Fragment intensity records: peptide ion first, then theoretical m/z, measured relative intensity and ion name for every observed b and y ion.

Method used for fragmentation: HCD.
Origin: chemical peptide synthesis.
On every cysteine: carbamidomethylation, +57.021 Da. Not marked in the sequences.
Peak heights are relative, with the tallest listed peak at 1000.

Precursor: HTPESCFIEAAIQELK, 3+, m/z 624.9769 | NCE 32
{147.113, 373}[y1] {233.108, 102}[b4(2+)] {239.114, 153}[b2] {260.197, 203}[y2] {389.239, 220}[y3]
{465.209, 68}[b4] {486.716, 85}[b8(2+)] {517.298, 186}[y4] {551.237, 102}[b9(2+)] {622.274, 119}[b11(2+)]
{630.382, 305}[y5] {701.419, 390}[y6] {712.272, 678}[b6] {772.456, 576}[y7] {859.340, 1000}[b7]
{901.499, 932}[y8] {972.424, 153}[b8] {1014.583, 203}[y9] {1101.467, 85}[b9] {1161.651, 68}[y10]

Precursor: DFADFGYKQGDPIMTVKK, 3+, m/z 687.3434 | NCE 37
{147.113, 150}[y1] {263.103, 1000}[b2] {275.208, 370}[y2] {334.140, 220}[b3] {374.276, 140}[y3]
{408.754, 110}[y7(2+)] {449.167, 120}[b4] {475.324, 230}[y4] {606.364, 300}[y5] {622.855, 90}[y11(2+)]
{653.257, 20}[b6] {704.387, 20}[y12(2+)] {719.448, 90}[y6] {732.898, 70}[y13(2+)] {793.353, 20}[b14(2+)]
{806.432, 90}[y14(2+)] {816.501, 630}[y7] {863.945, 50}[y15(2+)] {899.464, 100}[y16(2+)] {931.528, 40}[y8]
{988.550, 210}[y9] {1116.608, 150}[y10] {1244.522, 50}[b11]

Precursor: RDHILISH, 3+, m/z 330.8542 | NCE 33
{156.077, 1000}[y1] {205.101, 130}[b3(2+)] {243.109, 720}[y2] {272.135, 850}[b2] {356.193, 140}[y3]
{409.194, 840}[b3] {469.277, 70}[y4] {522.278, 130}[b4] {635.362, 60}[b5]

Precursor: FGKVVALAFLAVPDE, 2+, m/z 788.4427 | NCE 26
{263.087, 30}[y2] {360.140, 1000}[y3] {459.209, 60}[y4] {467.281, 30}[b9(2+)] {523.823, 60}[b10(2+)]
{531.329, 30}[b5] {559.342, 50}[b11(2+)] {602.366, 20}[b6] {715.450, 50}[b7] {786.487, 40}[b8]
{933.556, 50}[b9] {1046.640, 40}[b10] {1117.677, 110}[b11] {1216.745, 270}[b12]

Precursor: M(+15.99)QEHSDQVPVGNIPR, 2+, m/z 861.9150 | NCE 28
{175.119, 20}[y1] {272.172, 170}[y2] {276.101, 90}[b2] {385.256, 40}[y3] {405.144, 90}[b3]
{499.299, 30}[y4] {542.203, 100}[b4] {556.320, 120}[y5] {629.235, 50}[b5] {655.389, 20}[y6]
{659.847, 170}[y12(2+)] {724.368, 80}[y13(2+)] {744.262, 80}[b6] {752.441, 1000}[y7] {788.397, 20}[y14(2+)]
{851.510, 150}[y8] {872.320, 120}[b7] {971.389, 290}[b8] {979.568, 150}[y9] {1094.595, 140}[y10]
{1167.510, 20}[b10] {1181.627, 330}[y11] {1318.686, 180}[y12] {1338.574, 20}[b12] {1447.729, 60}[y13]
{1451.658, 40}[b13]

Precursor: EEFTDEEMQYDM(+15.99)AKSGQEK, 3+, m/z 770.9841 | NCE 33
{147.113, 385}[y1] {259.092, 1000}[b2] {276.155, 231}[y2] {461.235, 308}[y4] {548.267, 654}[y5]
{676.362, 308}[y6] {716.316, 423}[y12(2+)] {780.837, 269}[y13(2+)] {894.435, 269}[y8] {902.872, 539}[y15(2+)]
{1009.462, 461}[y9] {1026.930, 231}[y17(2+)] {1172.525, 385}[y10] {1300.584, 231}[y11]

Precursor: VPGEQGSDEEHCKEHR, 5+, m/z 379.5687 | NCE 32
{156.593, 80}[y2(2+)] {175.119, 800}[y1] {197.128, 140}[b2] {254.150, 330}[b3] {312.178, 1000}[y2]
{365.177, 580}[y5(2+)] {383.193, 300}[b4] {433.706, 740}[y6(2+)] {441.220, 500}[y3] {442.855, 60}[y10(3+)]
{498.227, 250}[y7(2+)] {562.749, 280}[y8(2+)] {569.315, 420}[y4] {620.262, 450}[y9(2+)] {663.778, 50}[y10(2+)]
{692.289, 50}[y11(2+)] {729.346, 650}[y5] {866.405, 110}[y6]

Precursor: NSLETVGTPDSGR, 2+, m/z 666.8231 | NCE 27
{202.082, 150}[b2] {232.140, 10}[y2] {315.166, 240}[b3] {319.172, 90}[y3] {444.209, 140}[b4]
{445.222, 30}[y9(2+)] {531.252, 340}[y5] {545.257, 70}[b5] {566.286, 20}[y11(2+)] {632.300, 150}[y6]
{644.325, 40}[b6] {689.321, 1000}[y7] {701.346, 10}[b7] {788.390, 270}[y8] {802.394, 20}[b8]
{889.437, 430}[y9] {1018.480, 320}[y10] {1131.564, 70}[y11]

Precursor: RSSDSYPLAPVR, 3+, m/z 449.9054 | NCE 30
{175.119, 150}[y1] {186.124, 50}[y3(2+)] {326.711, 440}[y6(2+)] {331.172, 10}[b3] {371.240, 420}[y3]
{397.177, 30}[b7(2+)] {442.277, 840}[y4] {446.199, 430}[b4] {533.231, 980}[b5] {555.361, 580}[y5]
{652.414, 1000}[y6] {696.295, 910}[b6] {906.432, 50}[b8]

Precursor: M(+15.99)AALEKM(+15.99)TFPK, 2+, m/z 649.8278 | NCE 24
{219.080, 393}[b2] {244.166, 1000}[y2] {290.117, 357}[b3] {391.234, 107}[y3] {403.201, 143}[b4]
{492.282, 36}[y4] {532.244, 143}[b5] {540.792, 286}[y9(2+)] {576.310, 71}[y10(2+)] {639.317, 107}[y5]
{767.412, 214}[y6] {896.455, 250}[y7] {908.422, 71}[b8] {1009.539, 322}[y8] {1055.490, 464}[b9]
{1080.576, 179}[y9]